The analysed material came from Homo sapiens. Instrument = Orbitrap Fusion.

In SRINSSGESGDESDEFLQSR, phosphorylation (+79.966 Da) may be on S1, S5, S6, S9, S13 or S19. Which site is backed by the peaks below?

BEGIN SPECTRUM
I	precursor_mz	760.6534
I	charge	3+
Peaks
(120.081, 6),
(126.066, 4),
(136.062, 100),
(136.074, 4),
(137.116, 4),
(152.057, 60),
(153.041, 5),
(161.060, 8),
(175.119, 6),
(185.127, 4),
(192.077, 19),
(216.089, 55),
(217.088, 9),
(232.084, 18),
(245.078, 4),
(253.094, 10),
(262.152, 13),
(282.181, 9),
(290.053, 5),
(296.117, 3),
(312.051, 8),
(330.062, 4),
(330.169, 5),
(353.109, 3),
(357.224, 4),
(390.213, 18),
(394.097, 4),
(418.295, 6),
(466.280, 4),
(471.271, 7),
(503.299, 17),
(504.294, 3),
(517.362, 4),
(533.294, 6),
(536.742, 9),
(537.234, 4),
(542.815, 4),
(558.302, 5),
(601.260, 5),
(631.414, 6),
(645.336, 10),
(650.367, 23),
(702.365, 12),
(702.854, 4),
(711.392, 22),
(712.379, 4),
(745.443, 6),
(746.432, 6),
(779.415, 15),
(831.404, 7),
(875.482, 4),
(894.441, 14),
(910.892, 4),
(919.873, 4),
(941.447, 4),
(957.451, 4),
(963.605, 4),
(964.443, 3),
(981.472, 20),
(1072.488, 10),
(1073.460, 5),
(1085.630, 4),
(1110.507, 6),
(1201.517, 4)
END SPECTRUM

ion(s): b6 at 645.336, b7 at 702.365 and b8 at 831.404 | fits: S9 | does not fit: S6. Evidence: b6 at 645.336, b7 at 702.365 and b8 at 831.404. Fits S9. Does not fit S5. Ion(s) y8 at 981.472 and y9 at 1110.507: match for S9, no match for S13. SRINSSGES(+79.97)GDESDEFLQSR, with S9 as the site.

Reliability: 0.99
Marked peaks: 175.119 y1 | 262.152 y2 | 390.213 y3 | 503.299 y4 | 650.367 y5 | 779.415 y6 | 894.441 y7 | 981.472 y8 | 1110.507 y9 | 357.224 b3 | 471.271 b4 | 558.302 b5 | 645.336 b6 | 702.365 b7 | 831.404 b8 | 964.443 y8-NH3 | 957.451 b10-H3PO4 | 1072.488 b11-H3PO4 | 536.742 b11-H3PO4^2+ | 1201.517 b12-H3PO4 | 601.260 b12-H3PO4^2+ | 120.081 F immonium | 504.294 y4 iso1